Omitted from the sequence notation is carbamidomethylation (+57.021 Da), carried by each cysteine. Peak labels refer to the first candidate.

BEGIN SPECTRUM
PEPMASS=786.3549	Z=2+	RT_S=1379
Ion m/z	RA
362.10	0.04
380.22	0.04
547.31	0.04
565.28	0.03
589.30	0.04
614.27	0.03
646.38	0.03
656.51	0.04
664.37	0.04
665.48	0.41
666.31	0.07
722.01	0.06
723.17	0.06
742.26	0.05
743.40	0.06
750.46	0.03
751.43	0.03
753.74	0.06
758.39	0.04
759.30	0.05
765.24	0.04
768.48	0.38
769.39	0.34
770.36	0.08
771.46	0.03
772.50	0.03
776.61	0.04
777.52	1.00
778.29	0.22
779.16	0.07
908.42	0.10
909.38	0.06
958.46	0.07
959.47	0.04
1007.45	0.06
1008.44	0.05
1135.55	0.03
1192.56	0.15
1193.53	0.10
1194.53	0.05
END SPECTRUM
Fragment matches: 908.42 is y7; 1007.45 is y8; 1135.55 is y9; 1192.56 is y10; 722.01 is y12^2; 380.22 is b3; 565.28 is b5; 664.37 is b6; 547.31 is b5-H2O; 646.38 is b6-H2O; 665.48 is y11^2 or y5; 777.52 is precursor-H2O^2; 909.38 is y7 iso1; 1008.44 is y8 iso1; 1193.53 is y10 iso1
Candidates:
* ELHGQVENCLCGR: 99%
Theoretical neutral mass: 1570.6980 Da | Precursor mass error: -1.8 ppm | Intensity explained: 52% | Bonds covered: 5 of 12 | Species: Chlamydomonas reinhardtii | Neutral mass: 1570.695 Da

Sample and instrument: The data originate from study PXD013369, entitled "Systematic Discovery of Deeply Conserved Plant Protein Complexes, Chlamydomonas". This one is from Chlamydomonas reinhardtii. Digestion protease: trypsin. Fragmentation was done with CID. Fragments were measured at unit resolution, so match them within 0.5 m/z.